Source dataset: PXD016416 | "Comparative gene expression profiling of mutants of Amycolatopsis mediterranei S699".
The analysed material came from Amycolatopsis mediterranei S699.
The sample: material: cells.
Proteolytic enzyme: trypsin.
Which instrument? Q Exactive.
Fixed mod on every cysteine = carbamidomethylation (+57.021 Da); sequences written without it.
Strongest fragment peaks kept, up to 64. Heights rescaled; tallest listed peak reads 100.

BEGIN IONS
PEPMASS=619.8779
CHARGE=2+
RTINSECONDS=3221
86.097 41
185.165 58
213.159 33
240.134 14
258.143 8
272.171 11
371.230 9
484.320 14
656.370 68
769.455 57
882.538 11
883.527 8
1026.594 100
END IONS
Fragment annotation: y2 at 272.171, y4 at 484.320, y6 at 656.370, y7 at 769.455, y8 at 882.538, y10 at 1026.594, b2 at 213.159, a2 at 185.165, int(LGS-H2O) at 240.134, int(LGS) at 258.143, int(LGSL) at 371.230, imm. L/I at 86.097
Candidate sequences:
- VLGSLLGDLVPR [99%]
Modified residues: none; Calculated mass: 1237.7394 Da; Matched intensity: 98%; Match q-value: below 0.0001; Organism: Amycolatopsis mediterranei; Neutral mass: 1237.741 Da